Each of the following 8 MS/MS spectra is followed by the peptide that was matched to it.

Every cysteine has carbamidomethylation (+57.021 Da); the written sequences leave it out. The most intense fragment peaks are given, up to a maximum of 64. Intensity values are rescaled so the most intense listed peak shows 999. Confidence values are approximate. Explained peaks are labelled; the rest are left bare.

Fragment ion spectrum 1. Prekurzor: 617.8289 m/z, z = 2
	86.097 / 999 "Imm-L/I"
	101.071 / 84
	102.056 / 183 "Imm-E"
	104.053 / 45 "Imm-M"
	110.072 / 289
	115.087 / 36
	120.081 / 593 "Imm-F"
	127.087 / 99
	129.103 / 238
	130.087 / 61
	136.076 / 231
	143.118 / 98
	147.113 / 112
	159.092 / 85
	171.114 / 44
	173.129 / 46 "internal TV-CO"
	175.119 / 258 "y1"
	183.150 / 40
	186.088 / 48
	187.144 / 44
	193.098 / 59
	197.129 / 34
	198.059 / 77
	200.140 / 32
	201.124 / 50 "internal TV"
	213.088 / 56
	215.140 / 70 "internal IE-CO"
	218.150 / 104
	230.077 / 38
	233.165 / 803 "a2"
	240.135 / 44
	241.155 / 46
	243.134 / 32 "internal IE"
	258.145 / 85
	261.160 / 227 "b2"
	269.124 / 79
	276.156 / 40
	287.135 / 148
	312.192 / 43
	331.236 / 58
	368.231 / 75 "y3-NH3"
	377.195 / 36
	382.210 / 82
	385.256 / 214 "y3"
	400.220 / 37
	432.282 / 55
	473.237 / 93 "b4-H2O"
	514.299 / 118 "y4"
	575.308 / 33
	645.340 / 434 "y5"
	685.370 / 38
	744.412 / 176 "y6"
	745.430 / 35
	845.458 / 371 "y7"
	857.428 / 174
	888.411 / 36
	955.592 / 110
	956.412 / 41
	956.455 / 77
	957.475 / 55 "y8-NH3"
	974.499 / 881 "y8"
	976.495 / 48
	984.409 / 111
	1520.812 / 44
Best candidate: FIETVMEPLR (secure, 99%)
Intensity explained: 63%
Cleavages seen: 7 of 9
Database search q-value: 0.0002
From protein: Dihydroorotase (pyrC, A0A0M7HN29)
Order not fixed by the main ion series: F1-I2, P8-L9

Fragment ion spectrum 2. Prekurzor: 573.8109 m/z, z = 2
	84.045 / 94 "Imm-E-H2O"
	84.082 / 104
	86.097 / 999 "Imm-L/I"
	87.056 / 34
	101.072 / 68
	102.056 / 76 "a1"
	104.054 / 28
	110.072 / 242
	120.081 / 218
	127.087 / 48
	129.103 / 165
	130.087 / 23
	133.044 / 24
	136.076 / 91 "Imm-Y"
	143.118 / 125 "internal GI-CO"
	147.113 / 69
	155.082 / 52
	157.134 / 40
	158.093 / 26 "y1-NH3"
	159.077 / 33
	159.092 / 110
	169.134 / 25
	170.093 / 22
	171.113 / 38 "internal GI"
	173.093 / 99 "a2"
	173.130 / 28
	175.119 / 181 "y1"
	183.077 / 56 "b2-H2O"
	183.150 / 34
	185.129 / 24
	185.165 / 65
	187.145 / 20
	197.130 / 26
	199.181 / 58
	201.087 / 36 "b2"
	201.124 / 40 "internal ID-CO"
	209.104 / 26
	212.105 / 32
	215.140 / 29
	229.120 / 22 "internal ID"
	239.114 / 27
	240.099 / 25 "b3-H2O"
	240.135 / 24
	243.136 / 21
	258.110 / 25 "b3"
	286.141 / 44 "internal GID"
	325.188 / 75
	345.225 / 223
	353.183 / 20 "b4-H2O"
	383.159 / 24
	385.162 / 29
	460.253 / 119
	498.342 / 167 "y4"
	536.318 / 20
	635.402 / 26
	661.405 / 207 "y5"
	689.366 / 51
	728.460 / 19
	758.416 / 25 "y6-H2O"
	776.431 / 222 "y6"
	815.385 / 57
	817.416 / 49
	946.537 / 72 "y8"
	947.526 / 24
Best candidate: EAGIDYPLIR (secure, 99%)
Intensity explained: 52%
Cleavages seen: 6 of 9
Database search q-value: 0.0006
Order not fixed by the main ion series: E1-A2, P7-I9

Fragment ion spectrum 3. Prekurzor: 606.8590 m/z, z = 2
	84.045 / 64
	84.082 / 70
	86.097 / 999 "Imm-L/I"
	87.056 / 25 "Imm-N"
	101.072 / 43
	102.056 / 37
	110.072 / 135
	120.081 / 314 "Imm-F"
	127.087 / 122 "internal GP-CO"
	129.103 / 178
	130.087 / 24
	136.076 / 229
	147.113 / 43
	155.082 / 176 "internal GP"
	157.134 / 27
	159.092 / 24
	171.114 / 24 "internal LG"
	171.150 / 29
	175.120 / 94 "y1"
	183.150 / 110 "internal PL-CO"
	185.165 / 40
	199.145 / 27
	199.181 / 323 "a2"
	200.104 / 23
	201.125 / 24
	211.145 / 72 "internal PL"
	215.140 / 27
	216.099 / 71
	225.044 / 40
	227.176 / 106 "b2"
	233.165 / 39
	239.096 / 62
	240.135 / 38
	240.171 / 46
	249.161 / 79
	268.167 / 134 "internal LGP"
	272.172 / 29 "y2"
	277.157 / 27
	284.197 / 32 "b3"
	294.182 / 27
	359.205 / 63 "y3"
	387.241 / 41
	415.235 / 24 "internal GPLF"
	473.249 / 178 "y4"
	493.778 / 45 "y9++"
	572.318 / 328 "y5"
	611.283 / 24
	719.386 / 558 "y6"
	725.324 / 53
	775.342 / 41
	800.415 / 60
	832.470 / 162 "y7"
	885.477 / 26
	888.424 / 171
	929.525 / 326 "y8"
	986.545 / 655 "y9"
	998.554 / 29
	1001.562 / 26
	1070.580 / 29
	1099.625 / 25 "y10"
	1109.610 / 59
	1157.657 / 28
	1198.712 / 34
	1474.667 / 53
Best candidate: LLGPLFVNSPR (secure, 99%)
Intensity explained: 70%
Cleavages seen: 10 of 10
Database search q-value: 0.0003
From protein: DUF3800 domain-containing protein (HWQ14_16310, A0A7H8UGT1)
Order not fixed by the main ion series: none

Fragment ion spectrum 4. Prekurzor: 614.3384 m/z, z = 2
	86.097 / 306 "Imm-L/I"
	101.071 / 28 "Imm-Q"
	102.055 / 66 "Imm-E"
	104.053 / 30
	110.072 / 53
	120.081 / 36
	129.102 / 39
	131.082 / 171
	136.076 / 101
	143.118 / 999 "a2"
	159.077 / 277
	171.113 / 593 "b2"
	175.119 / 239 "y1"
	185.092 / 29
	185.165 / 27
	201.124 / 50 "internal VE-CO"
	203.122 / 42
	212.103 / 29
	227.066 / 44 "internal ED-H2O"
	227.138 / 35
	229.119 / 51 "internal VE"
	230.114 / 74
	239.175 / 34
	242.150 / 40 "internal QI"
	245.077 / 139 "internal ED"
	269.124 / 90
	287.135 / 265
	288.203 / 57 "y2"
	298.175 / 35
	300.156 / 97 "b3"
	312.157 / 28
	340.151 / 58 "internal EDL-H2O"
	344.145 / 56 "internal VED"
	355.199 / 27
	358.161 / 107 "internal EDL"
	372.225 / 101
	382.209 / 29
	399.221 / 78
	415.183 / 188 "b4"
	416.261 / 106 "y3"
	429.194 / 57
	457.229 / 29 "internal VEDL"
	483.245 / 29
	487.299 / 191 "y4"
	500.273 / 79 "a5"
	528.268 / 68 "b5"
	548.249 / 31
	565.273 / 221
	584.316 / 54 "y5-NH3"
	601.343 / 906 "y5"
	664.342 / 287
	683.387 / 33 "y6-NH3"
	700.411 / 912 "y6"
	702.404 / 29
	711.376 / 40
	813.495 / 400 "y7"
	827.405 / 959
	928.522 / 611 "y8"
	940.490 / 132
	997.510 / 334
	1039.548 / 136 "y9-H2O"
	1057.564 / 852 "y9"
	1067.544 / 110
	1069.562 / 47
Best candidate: AVEDLVNAQIR (secure, 99%)
Intensity explained: 66%
Cleavages seen: 9 of 10
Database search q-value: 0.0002
Order not fixed by the main ion series: A1-V2

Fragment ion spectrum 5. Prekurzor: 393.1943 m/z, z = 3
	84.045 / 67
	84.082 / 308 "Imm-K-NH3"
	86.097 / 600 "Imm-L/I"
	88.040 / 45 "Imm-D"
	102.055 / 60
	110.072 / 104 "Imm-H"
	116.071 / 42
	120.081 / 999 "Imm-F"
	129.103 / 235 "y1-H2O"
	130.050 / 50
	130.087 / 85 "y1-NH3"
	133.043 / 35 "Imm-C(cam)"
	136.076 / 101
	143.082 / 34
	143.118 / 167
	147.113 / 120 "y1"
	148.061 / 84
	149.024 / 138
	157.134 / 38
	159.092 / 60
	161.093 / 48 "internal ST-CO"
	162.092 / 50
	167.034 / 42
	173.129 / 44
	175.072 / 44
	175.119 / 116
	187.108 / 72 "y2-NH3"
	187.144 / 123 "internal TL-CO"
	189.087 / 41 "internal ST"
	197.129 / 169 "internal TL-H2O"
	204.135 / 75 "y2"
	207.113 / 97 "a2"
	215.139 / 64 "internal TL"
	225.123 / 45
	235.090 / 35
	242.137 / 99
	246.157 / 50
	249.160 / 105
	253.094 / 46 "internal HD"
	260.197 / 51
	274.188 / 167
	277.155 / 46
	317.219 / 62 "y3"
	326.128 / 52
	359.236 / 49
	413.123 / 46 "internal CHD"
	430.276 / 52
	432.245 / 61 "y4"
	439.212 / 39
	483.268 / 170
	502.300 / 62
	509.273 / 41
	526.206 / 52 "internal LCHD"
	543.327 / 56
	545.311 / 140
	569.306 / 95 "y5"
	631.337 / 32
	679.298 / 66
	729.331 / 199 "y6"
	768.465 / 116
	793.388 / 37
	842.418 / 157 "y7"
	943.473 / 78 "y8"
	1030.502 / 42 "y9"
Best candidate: FSTLCHDLGK (secure, 99%)
Intensity explained: 61%
Cleavages seen: 9 of 9
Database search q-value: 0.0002
Order not fixed by the main ion series: none

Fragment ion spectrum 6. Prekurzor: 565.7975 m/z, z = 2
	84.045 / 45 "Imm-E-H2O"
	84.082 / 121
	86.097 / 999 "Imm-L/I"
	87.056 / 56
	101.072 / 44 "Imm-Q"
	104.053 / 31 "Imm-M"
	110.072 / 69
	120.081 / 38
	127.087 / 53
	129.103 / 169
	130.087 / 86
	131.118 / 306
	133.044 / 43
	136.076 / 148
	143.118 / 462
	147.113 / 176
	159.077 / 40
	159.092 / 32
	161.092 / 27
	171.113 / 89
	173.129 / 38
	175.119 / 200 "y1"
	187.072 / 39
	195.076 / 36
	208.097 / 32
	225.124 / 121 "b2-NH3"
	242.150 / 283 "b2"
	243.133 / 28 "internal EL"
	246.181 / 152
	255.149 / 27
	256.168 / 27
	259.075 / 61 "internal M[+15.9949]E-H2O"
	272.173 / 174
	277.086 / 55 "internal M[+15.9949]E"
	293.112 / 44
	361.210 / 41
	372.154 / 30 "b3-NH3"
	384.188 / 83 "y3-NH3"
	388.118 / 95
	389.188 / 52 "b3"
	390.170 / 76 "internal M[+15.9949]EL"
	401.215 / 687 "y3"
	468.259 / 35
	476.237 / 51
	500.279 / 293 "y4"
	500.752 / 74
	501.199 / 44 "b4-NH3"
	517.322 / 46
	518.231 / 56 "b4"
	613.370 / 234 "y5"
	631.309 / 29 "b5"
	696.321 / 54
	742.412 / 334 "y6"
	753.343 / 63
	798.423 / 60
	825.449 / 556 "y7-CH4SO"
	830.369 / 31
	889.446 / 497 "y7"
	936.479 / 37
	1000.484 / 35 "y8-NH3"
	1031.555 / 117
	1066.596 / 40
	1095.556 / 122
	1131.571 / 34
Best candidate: LQM[+15.9949]ELVPER (secure, 99%)
Intensity explained: 59%
Cleavages seen: 6 of 8
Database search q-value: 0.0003
Order not fixed by the main ion series: L1-Q2, P7-E8

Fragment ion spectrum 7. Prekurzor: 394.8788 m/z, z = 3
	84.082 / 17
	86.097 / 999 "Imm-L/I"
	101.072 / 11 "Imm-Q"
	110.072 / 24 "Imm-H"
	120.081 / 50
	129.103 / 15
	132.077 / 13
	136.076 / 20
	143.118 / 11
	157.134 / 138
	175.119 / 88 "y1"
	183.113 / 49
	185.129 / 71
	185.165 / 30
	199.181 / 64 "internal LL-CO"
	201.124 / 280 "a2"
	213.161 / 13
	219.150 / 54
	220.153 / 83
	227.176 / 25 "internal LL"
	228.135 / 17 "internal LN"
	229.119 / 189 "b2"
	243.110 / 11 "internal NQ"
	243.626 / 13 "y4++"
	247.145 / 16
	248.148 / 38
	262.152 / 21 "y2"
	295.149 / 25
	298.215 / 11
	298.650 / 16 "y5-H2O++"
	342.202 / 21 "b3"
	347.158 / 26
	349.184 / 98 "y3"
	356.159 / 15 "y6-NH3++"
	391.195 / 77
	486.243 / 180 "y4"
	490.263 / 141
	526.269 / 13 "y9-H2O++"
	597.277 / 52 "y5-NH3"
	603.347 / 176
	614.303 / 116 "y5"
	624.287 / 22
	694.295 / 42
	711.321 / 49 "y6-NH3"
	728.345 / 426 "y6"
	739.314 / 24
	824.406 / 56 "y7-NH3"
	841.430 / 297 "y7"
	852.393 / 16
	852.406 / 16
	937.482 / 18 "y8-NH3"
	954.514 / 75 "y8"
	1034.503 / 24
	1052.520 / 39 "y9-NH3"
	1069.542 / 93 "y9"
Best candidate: IDLLNQHSSR (secure, 99%)
Intensity explained: 73%
Cleavages seen: 9 of 9
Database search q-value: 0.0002
From protein: Catalase-peroxidase (katG, A0A7H8UBD6)
Order not fixed by the main ion series: none

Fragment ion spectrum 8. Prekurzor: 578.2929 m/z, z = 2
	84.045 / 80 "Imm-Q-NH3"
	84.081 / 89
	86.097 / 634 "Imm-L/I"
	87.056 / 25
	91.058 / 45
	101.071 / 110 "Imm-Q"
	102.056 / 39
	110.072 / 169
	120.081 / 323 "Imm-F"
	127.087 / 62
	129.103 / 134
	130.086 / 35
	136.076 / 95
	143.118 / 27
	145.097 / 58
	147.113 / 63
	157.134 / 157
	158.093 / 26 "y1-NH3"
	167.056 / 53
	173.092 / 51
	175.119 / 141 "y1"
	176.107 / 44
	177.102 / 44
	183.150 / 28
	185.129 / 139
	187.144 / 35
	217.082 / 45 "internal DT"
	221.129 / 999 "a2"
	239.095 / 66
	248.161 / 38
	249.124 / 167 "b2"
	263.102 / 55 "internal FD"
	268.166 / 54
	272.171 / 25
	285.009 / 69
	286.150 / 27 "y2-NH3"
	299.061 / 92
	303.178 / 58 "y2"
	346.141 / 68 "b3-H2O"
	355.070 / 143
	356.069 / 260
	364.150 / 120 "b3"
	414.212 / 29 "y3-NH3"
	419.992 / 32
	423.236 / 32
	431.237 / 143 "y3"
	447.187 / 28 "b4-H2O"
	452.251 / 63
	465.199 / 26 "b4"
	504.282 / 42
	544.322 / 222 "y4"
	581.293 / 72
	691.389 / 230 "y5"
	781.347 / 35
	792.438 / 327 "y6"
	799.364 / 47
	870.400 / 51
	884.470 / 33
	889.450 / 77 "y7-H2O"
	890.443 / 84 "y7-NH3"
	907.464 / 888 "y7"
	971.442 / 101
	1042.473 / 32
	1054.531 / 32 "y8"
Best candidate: TFDTFLQQR (secure, 99%)
Intensity explained: 65%
Cleavages seen: 8 of 8
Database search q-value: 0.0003
From protein: SEC-C domain-containing protein (HWQ14_16325, A0A7H8UI14)
Order not fixed by the main ion series: none

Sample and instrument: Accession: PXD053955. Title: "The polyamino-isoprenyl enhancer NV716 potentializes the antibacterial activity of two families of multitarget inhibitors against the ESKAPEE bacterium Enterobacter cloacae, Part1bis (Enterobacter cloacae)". The analysed material came from Enterobacter cloacae. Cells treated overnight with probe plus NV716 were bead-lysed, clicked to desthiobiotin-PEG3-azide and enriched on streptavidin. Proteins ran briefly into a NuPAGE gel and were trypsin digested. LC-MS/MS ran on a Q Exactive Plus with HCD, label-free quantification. Protein cleavage by trypsin. The data come from Q Exactive Plus. These are deconvoluted peaks, so an ion of higher charge, the precursor included, can appear at its 1+ m/z.